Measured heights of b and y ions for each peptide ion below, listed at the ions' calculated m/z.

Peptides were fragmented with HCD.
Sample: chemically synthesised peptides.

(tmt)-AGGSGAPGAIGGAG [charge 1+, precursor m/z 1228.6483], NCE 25
{301.207, 5} [b1]
{358.229, 3} [b2]
{374.203, 1} [y5]
{415.250, 4} [b3]
{502.282, 10} [b4]
{559.304, 9} [b5]
{599.315, 62} [y8]
{630.341, 100} [b6]
{670.352, 4} [y9]
{727.394, 5} [b7]
{784.415, 7} [b8]
{814.405, 1} [y11]
{855.452, 31} [b9]
{871.427, 1} [y12]
{928.448, 6} [y13]
{968.536, 51} [b10]
{1025.558, 12} [b11]
{1082.579, 9} [b12]
{1153.616, 20} [b13]

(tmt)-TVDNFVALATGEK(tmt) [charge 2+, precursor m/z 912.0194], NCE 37
{331.218, 49} [b1]
{376.276, 57} [y1]
{430.286, 25} [b2]
{505.318, 12} [y2]
{545.313, 100} [b3]
{562.340, 43} [y3]
{659.356, 48} [b4]
{663.387, 47} [y4]
{734.425, 50} [y5]
{806.425, 63} [b5]
{847.509, 30} [y6]
{905.493, 48} [b6]
{918.546, 45} [y7]
{976.530, 51} [b7]
{1017.614, 18} [y8]
{1089.614, 24} [b8]
{1160.651, 14} [b9]
{1164.683, 8} [y9]
{1261.699, 5} [b10]
{1278.725, 15} [y10]
{1318.720, 1} [b11]
{1393.752, 6} [y11]
{1447.763, 3} [b12]
{1492.821, 4} [y12]

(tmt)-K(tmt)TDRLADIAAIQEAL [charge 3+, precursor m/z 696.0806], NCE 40
{132.102, 22} [y1]
{203.139, 14} [y2]
{402.255, 6} [b3^2]
{480.306, 4} [b4^2]
{572.366, 3} [b6^2]
{587.428, 2} [b1]
{629.880, 90} [b7^2]
{686.422, 27} [b8^2]
{721.940, 87} [b9^2]
{757.459, 100} [b10^2]
{803.503, 6} [b3]
{814.001, 14} [b11^2]
{878.030, 7} [b12^2]
{942.551, 2} [b13^2]
{1258.752, 2} [b7]
{1513.910, 2} [b10]

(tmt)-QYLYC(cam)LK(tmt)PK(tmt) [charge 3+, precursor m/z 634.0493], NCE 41
{358.229, 42} [b1]
{376.276, 22} [y1]
{415.797, 3} [y3^2]
{472.339, 6} [y4^2]
{473.328, 100} [y2]
{521.292, 34} [b2]
{552.354, 6} [y5^2]
{633.886, 11} [y6^2]
{634.376, 58} [b3]
{690.428, 5} [y7^2]
{714.410, 10} [b7^2]
{771.960, 8} [y8^2]
{797.440, 22} [b4]
{830.586, 7} [y3]
{957.470, 17} [b5]
{1070.554, 15} [b6]
{1103.701, 5} [y5]
{1266.764, 5} [y6]

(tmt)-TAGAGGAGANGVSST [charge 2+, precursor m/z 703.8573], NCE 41
{120.066, 14} [y1]
{207.098, 14} [y2]
{294.130, 4} [y3]
{331.218, 19} [b1]
{402.255, 19} [b2]
{459.276, 26} [b3]
{530.314, 34} [b4]
{587.335, 30} [b5]
{644.357, 100} [b6]
{715.394, 57} [b7]
{772.415, 90} [b8]
{843.452, 49} [b9]
{957.495, 1} [b10]
{1014.517, 2} [b11]

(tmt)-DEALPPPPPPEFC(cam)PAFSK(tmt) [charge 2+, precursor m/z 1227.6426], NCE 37
{345.197, 16} [b1]
{376.276, 7} [y1]
{463.308, 12} [y2]
{474.240, 49} [b2]
{545.277, 100} [b3]
{610.376, 8} [y3]
{656.334, 6} [y9^2]
{658.361, 78} [b4]
{681.413, 2} [y4]
{704.860, 59} [y10^2]
{753.387, 47} [y11^2]
{755.414, 21} [b5]
{778.466, 35} [y5]
{801.913, 45} [y12^2]
{850.439, 8} [y13^2]
{852.466, 3} [b6]
{898.966, 3} [y14^2]
{938.497, 11} [y6]
{949.519, 1} [b7]
{1085.565, 7} [y7]
{1214.608, 2} [y8]
{1311.661, 10} [y9]
{1408.713, 21} [y10]
{1505.766, 16} [y11]
{1602.819, 11} [y12]
{1699.872, 1} [y13]

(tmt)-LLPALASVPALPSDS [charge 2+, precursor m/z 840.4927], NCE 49
{106.050, 2} [y1]
{221.077, 5} [y2]
{308.109, 6} [y3]
{343.254, 100} [b1]
{405.162, 22} [y4]
{456.338, 94} [b2]
{518.246, 1} [y5]
{553.391, 6} [b3]
{624.428, 58} [b4]
{737.512, 21} [b5]
{808.549, 12} [b6]
{895.581, 8} [b7]

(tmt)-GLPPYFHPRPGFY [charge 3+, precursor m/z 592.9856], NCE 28
{182.081, 5} [y1]
{400.276, 37} [b2]
{437.222, 14} [y7^2]
{483.224, 3} [y4]
{497.328, 3} [b3]
{510.756, 4} [y8^2]
{521.290, 13} [b7^2]
{639.325, 3} [y5]
{647.867, 6} [b9^2]
{689.341, 5} [y11^2]
{736.378, 100} [y6]
{757.445, 34} [b5]
{798.438, 4} [b12^2]
{873.437, 24} [y7]
{904.513, 43} [b6]
{1020.505, 14} [y8]
{1183.568, 4} [y9]
{1280.621, 4} [y10]

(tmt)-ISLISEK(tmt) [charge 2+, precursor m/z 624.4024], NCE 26
{343.254, 94} [b1]
{376.276, 44} [y1]
{430.286, 36} [b2]
{505.318, 14} [y2]
{543.370, 50} [b3]
{592.350, 81} [y3]
{656.454, 56} [b4]
{705.434, 52} [y4]
{743.486, 13} [b5]
{818.518, 23} [y5]
{872.529, 26} [b6]
{905.551, 100} [y6]

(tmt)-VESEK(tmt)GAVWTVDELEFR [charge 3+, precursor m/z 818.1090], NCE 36
{175.119, 70} [y1]
{322.187, 100} [y2]
{329.239, 33} [b1]
{451.230, 9} [y3]
{458.281, 32} [b2]
{516.310, 16} [b5^2]
{544.821, 23} [b6^2]
{545.313, 14} [b3]
{564.314, 33} [y4]
{580.340, 89} [b7^2]
{629.874, 95} [b8^2]
{674.356, 20} [b4]
{693.357, 92} [y5]
{722.914, 37} [b9^2]
{773.438, 53} [b10^2]
{808.384, 21} [y6]
{822.972, 16} [b11^2]
{880.485, 87} [b12^2]
{889.986, 26} [y13^2]
{907.452, 20} [y7]
{945.006, 60} [b13^2]
{954.507, 13} [y14^2]
{998.023, 19} [y15^2]
{1001.549, 20} [b14^2]
{1008.500, 37} [y8]
{1062.544, 32} [y16^2]
{1066.070, 27} [b15^2]
{1139.604, 23} [b16^2]
{1159.672, 9} [b7]
{1194.579, 53} [y9]
{1293.647, 23} [y10]
{1421.706, 18} [y12]

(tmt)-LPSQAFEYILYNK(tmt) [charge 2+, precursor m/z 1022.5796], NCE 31
{343.254, 100} [b1]
{376.276, 14} [y1]
{440.307, 3} [b2]
{490.319, 22} [y2]
{527.339, 3} [b3]
{653.382, 22} [y3]
{655.398, 9} [b4]
{726.435, 7} [b5]
{766.466, 20} [y4]
{851.456, 4} [y12^2]
{873.503, 2} [b6]
{879.550, 6} [y5]
{1002.546, 5} [b7]
{1042.613, 6} [y6]
{1165.609, 5} [b8]
{1171.656, 3} [y7]
{1278.693, 4} [b9]
{1389.762, 3} [y9]
{1391.777, 3} [b10]

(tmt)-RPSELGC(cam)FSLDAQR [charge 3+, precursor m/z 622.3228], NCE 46
{175.119, 80} [y1]
{193.639, 5} [b1^2]
{285.682, 4} [b3^2]
{303.178, 8} [y2]
{350.203, 31} [b4^2]
{374.215, 100} [y3]
{386.271, 17} [b1]
{406.745, 7} [b5^2]
{435.256, 19} [b6^2]
{489.242, 25} [y4]
{515.271, 34} [b7^2]
{570.356, 4} [b3]
{588.805, 8} [b8^2]
{602.326, 12} [y5]
{632.321, 6} [b9^2]
{689.358, 30} [y6]
{699.399, 15} [b4]
{746.377, 5} [b11^2]
{812.483, 4} [b5]
{836.426, 13} [y7]
{869.504, 10} [b6]
{1029.535, 4} [b7]
{1053.478, 8} [y9]
{1176.603, 2} [b8]
{1382.637, 1} [y12]